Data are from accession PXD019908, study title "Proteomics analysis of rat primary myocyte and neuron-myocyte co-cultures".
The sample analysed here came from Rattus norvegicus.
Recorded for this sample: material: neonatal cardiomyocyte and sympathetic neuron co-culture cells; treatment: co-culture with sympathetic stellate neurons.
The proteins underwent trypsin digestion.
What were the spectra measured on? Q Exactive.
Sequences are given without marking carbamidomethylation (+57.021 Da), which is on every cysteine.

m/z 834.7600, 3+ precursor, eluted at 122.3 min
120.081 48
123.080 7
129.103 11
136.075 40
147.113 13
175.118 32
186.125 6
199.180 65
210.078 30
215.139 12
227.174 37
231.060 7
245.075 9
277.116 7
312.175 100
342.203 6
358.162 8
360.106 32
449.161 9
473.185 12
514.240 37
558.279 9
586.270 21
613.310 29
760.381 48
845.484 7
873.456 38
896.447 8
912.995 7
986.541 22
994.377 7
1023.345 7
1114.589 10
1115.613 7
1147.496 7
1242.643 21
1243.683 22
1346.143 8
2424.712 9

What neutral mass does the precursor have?
Take the m/z, subtract 1.00728, multiply what remains by 3, and you get 2501.258 Da.

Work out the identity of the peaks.
y2	312.18
a2	199.18
y6	760.38
imm(F)	120.08
y7	873.46
y4	514.24
b2	227.17
y1	175.12
int. DDE	360.11
y5	613.31
y8	986.54
b5	586.27
y10	1242.64
int. LDDE	473.19
y9	1114.59
a5	558.28
int. DE	245.08
int. DEI	358.16
b10	1147.50
int. FE	277.12
int. DD	231.06
b3	342.20

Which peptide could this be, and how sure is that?
ILDDEIFEGDIQQLLFVSDHR
Match confidence: very likely, 90%

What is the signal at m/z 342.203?
m/z 342.203 is identified as b3, representing the first 3 residues (ILD), charge 1+.

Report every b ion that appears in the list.
b2, b3, b5 and b10.

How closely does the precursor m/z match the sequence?
Compared with the calculated m/z (834.7552), the error amounts to +5.7 ppm.